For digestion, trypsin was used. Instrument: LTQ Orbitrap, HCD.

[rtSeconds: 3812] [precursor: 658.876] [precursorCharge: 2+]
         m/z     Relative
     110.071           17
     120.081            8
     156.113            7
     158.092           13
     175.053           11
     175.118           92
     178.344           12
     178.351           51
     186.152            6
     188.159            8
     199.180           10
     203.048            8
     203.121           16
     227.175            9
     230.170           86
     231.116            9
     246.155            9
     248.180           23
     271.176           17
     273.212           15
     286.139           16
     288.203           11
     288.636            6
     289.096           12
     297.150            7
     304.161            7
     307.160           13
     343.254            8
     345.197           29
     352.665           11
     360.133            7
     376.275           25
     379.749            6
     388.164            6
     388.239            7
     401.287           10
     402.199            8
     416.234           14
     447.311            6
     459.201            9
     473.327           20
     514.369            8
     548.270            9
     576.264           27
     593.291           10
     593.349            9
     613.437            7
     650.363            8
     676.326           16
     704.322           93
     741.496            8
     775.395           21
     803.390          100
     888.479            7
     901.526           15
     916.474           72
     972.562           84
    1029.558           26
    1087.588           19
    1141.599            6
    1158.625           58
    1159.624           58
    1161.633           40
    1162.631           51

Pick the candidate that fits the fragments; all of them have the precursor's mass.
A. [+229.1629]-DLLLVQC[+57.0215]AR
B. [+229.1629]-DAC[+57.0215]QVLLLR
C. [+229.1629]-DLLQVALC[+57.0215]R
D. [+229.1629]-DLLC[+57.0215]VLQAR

Candidate B. Matched fragment ions of the b and y series: 4 for A, 15 for B, 3 for C and 4 for D.

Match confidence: 0.90
Annotation: {"158.092": "y1-NH3", "175.118": "y1", "199.180": "internal-LL-CO", "227.175": "internal-LL", "230.170": "intact tag", "271.176": "y2-NH3", "288.203": "y2", "289.096": "internal-C[+57.0215]Q", "345.197": "b1", "360.133": "internal-AC[+57.0215]Q", "388.164": "internal-C[+57.0215]QV", "388.239": "a2", "401.287": "y3", "416.234": "b2", "459.201": "internal-AC[+57.0215]QV", "514.369": "y4", "548.270": "a3", "576.264": "b3", "613.437": "y5", "650.363": "prec-NH3^2", "676.326": "a4", "704.322": "b4", "741.496": "y6", "775.395": "a5", "803.390": "b5", "888.479": "a6", "901.526": "y7", "916.474": "b6", "972.562": "y8", "1029.558": "b7"}